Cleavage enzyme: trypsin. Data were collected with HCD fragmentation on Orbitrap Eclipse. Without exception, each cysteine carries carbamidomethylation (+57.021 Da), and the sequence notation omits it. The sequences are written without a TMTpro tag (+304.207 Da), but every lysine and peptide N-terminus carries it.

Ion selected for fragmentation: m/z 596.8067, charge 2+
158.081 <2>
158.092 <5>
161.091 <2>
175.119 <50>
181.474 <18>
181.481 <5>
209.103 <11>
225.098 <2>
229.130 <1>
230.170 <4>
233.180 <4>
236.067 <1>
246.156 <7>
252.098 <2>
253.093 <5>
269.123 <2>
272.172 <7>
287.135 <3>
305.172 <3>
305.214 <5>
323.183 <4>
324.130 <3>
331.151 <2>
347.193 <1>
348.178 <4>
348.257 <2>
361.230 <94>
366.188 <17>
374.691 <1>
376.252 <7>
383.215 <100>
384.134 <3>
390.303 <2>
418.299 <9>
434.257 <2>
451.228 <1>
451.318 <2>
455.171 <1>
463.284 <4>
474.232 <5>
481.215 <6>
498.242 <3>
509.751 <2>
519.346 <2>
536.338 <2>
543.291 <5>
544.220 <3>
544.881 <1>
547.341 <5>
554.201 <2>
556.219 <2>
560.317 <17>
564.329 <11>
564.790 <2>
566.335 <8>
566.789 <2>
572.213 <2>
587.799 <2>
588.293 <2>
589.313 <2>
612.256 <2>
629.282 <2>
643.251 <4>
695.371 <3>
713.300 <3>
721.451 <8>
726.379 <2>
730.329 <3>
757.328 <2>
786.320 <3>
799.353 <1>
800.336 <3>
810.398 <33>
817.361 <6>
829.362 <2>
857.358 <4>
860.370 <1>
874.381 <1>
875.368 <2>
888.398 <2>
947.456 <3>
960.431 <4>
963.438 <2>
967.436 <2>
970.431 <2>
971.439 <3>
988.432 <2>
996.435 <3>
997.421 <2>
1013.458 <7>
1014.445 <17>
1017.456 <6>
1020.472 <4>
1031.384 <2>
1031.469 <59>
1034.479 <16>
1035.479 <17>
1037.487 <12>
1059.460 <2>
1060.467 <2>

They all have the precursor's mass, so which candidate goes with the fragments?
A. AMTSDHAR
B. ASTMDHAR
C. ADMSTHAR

Best fit: B
Totals of matched b and y ions: 11 for A, 15 for B and 9 for C.

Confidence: very strong
Explained peaks: 383.215 [y3], 175.119 [y1], 810.398 [b5], 366.188 [y3-NH3], 564.329 [b3], 376.252 [b1], 246.156 [y2], 481.215 [y4-NH3], 817.361 [y7], 158.092 [y1-NH3], 474.232 [b6++], 305.214 [intact tag], 463.284 [b2], 498.242 [y4], 695.371 [b4], 324.130 [int(DHA)], 800.336 [y7-NH3], 947.456 [b6], 730.329 [y6], 384.134 [int(MDH)], 713.300 [y6-NH3], 588.293 [p-NH3++], 348.257 [a1], 612.256 [y5-NH3], 587.799 [p-H2O++], 629.282 [y5], 509.751 [b7++], 536.338 [a3], 799.353 [y7-H2O], 455.171 [int(MDHA)], 229.130 [y2-NH3]